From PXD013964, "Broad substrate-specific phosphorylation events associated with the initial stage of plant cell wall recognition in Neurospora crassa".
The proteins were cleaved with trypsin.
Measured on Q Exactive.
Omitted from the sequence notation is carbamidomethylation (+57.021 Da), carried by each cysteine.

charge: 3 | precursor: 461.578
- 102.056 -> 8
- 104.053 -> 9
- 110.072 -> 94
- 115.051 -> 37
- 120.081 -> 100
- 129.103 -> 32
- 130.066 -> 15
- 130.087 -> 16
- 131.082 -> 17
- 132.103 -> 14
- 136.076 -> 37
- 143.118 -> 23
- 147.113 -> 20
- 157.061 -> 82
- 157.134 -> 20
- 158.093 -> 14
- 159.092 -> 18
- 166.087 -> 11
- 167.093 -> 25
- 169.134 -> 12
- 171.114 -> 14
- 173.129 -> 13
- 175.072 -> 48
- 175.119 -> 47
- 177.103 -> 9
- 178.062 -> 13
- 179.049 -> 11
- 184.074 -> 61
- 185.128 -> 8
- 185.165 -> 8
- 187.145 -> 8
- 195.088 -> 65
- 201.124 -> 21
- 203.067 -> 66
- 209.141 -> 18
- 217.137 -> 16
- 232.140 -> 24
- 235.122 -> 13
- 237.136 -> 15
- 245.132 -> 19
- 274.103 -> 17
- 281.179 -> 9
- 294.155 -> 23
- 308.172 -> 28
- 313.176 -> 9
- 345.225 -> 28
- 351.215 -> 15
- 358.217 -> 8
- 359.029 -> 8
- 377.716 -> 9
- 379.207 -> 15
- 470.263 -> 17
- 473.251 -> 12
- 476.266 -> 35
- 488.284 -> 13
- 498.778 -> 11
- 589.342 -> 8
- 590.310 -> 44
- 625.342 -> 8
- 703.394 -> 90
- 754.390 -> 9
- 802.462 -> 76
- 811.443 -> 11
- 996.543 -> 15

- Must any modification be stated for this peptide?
  No reportable modification.

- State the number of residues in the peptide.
  13 residues in total.

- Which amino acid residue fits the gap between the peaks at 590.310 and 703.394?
  Spacing 113.084 -> leucine or isoleucine (L/I), residue mass 113.084.

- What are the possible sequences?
  SDALGHVLNMIGR - 0.99

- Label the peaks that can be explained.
  104.053 → imm(M)
110.072 → imm(H)
158.093 → y1-NH3
175.072 → a2
175.119 → y1
203.067 → b2
232.140 → y2
274.103 → b3
294.155 → internal GHV
308.172 → internal LGH
345.225 → y3
379.207 → internal ALGH
470.263 → y8(2+)
476.266 → y4
498.778 → y9(2+)
590.310 → y5
703.394 → y6
802.462 → y7
996.543 → y9